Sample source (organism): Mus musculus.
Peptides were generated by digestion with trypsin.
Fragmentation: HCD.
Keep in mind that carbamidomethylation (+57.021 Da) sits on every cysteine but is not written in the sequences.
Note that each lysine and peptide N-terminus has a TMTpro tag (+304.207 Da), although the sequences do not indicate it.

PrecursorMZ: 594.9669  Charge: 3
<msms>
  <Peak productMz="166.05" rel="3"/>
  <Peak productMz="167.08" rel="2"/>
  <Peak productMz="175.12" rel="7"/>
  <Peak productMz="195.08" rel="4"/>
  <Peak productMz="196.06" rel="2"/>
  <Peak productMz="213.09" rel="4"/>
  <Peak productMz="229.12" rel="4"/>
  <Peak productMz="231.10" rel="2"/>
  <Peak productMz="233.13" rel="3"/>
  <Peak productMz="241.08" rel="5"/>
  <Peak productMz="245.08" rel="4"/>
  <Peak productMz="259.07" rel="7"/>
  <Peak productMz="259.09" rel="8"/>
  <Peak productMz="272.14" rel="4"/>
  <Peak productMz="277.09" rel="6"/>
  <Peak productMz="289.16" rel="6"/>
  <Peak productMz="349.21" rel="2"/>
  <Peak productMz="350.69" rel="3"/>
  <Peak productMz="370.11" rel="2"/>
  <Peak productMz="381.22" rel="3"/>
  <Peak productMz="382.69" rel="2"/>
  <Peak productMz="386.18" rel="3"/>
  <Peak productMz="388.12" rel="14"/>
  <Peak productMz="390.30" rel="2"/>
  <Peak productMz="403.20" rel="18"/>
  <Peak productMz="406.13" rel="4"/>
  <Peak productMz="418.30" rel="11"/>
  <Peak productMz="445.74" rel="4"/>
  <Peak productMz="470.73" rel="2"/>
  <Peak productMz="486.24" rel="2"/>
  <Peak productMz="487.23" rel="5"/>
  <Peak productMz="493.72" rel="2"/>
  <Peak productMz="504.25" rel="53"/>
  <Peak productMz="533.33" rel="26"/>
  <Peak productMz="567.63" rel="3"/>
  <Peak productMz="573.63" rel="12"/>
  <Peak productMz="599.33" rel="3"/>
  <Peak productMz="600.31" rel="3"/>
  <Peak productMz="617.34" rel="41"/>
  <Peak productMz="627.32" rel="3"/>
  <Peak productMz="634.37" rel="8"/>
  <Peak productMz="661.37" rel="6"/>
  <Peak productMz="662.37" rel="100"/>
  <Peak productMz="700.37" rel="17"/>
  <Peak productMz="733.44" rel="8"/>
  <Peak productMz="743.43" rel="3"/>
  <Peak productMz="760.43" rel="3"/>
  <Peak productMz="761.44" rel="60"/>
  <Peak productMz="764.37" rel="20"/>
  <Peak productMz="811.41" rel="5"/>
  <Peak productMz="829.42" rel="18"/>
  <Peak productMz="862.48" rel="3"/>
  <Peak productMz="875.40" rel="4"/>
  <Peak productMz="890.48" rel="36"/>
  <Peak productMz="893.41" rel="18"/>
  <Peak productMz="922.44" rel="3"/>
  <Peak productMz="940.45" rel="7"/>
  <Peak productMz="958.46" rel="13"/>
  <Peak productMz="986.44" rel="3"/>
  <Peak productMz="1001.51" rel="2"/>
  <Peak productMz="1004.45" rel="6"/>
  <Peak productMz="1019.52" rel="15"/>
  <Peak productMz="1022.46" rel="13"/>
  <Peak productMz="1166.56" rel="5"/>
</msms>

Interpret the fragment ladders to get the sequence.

Charge 3+ and m/z 594.9669 put the neutral mass of the precursor at 1781.879 Da.

Reading from the C-terminal end, the y series starts at water plus a proton (19.018):
y1 175.12: +156.10 = R
y2 289.16: +114.04 = N
y3 403.20: +114.04 = N
y4 504.25: +101.05 = T
y5 617.34: +113.09 = L/I
y6 764.37: +147.03 = M(+15.99)
y7 893.41: +129.04 = E
y8 1022.46: +129.05 = E
Difference between MH+ and the last y ion: 760.43 = an unread stretch

b ladder, starting at 1.007 for a proton, read from the N-terminus:
b1 418.30: +417.29 = L/I with the terminal +304.21
b2 533.33: +115.03 = D
b3 662.37: +129.04 = E
b4 761.44: +99.07 = V
b5 890.48: +129.04 = E
b6 1019.52: +129.04 = E
b7 1166.56: +147.04 = M(+15.99)

IDEVEEM(+15.99)LTNNR, calculated mass 1781.879 Da, is the peptide that was matched. The steps do not tell L from I, so the letters chosen there are not shown by the ladders.

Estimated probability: 99%
Ion assignments: {"662.37": "b3+", "761.44": "b4+", "504.25": "y4+", "617.34": "y5+", "890.48": "b5+", "533.33": "b2+", "764.37": "y6+", "893.41": "y7+", "403.20": "y3+", "829.42": "y7-CH4SO+", "700.37": "y6-CH4SO+", "1019.52": "b6+", "388.12": "EEM(+15.99)-H2O internal", "1022.46": "y8+", "958.46": "y8-CH4SO+", "573.63": "precursor-CH4SO+++", "418.30": "b1+", "259.09": "EE internal", "634.37": "a3+", "733.44": "a4+", "175.12": "y1+", "259.07": "EM(+15.99)-H2O internal", "289.16": "y2+", "1004.45": "y8-H2O+", "277.09": "EM(+15.99) internal", "241.08": "EE-H2O internal", "487.23": "y4-NH3+", "1166.56": "b7+", "406.13": "EEM(+15.99) internal", "875.40": "y7-H2O+", "272.14": "y2-NH3+", "229.12": "EV internal", "245.08": "DE internal", "386.18": "y3-NH3+", "743.43": "b4-H2O+", "600.31": "y5-NH3+", "350.69": "y6-CH4SO++", "862.48": "a5+", "599.33": "y5-H2O+", "1001.51": "b6-H2O+", "390.30": "a1+", "382.69": "y6++", "486.24": "y4-H2O+", "231.10": "EE-CO internal"}